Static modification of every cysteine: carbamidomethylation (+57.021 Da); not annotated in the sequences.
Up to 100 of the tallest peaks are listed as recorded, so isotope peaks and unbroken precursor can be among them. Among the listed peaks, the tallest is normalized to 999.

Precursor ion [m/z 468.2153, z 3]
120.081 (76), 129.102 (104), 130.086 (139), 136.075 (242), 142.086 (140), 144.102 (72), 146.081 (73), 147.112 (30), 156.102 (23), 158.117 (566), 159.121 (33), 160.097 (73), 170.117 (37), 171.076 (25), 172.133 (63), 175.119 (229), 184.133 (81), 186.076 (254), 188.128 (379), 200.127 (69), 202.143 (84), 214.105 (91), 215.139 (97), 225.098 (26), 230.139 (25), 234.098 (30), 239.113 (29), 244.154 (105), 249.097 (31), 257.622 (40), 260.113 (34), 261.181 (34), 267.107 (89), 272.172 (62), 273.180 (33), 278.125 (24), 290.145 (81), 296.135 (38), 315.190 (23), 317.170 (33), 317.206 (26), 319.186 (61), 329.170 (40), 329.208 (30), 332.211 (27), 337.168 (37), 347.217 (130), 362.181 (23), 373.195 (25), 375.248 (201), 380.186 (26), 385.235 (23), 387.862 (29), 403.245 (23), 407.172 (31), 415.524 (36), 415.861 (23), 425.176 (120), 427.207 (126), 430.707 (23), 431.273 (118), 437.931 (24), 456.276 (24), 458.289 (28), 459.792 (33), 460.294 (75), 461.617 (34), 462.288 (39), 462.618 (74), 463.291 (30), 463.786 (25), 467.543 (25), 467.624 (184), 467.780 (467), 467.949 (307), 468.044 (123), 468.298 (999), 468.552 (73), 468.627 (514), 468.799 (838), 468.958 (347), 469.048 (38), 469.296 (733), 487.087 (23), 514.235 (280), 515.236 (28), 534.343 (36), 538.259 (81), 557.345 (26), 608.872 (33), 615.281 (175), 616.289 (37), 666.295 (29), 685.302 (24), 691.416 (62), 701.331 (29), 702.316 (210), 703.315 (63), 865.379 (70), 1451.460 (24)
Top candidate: GTHQ[+0.9840]LYSTSHDR (99%)
Chemical formula: C58H87N19O22
Calculated monoisotopic mass: 1401.6273 Da
Backbone bonds with an ion: 10 of 11
Protein match: U3 small nucleolar RNA-interacting protein 2 (RRP9, O43818)
Organism: Homo sapiens
Precursor neutral mass: 1401.624 Da
Residues whose order the peaks leave open: G1-T2
Assigned peaks:
136.075	imm Y
175.119	y1
214.105	y3^2+
257.622	y4^2+
278.125	b3-H2O
290.145	y2
296.135	b3
407.172	b4-H2O
415.524	y10^3+
415.861	y10^3+ 13C
425.176	b4
427.207	y3
514.235	y4
515.236	y4 13C
538.259	b5
615.281	y5
616.289	y5 13C
701.331	b6
702.316	y6
703.315	y6 13C
865.379	y7

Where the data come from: The analysed material came from Homo sapiens. Recorded for this sample: run type: fraction series; strain: HEK293; material: cells; dose: 250 µg peptide; fraction: 06. Digest: trypsin. Fragmentation | HCD.